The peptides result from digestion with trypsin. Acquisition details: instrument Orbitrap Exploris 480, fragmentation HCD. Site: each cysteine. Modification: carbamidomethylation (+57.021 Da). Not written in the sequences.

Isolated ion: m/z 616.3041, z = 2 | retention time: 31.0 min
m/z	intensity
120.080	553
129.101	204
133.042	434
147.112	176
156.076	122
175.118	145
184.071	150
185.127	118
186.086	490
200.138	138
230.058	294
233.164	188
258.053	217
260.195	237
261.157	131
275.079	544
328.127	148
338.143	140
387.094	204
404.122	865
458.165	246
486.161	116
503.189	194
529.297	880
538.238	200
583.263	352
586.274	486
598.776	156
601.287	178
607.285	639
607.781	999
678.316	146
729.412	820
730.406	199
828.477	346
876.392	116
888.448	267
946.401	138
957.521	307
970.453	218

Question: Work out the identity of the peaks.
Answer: y1 +K at 147.112; y2 +L at 260.195; y5 +PGD at 529.297; y7 +LS at 729.412; y8 +V at 828.477; y9 +E at 957.521; b2 +CN at 275.079; b3 +E at 404.122; b4 +V at 503.189; y1-H2O at 129.101; b2-NH3 at 258.053; b3-NH3 at 387.094; b4-NH3 at 486.161; a1 at 133.042; p-NH3²⁺ at 607.781

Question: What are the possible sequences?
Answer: CNEVLSPGDLK
Confidence: high

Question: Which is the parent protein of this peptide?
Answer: F-box C protein (fbxc-51, Q9N4X2), residues 103 to 113.

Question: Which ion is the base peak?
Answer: m/z: 607.781 | Ion: p-NH3²⁺ | Description: the whole peptide after loss of ammonia

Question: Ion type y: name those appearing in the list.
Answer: y1, y2, y5, y7, y8 and y9.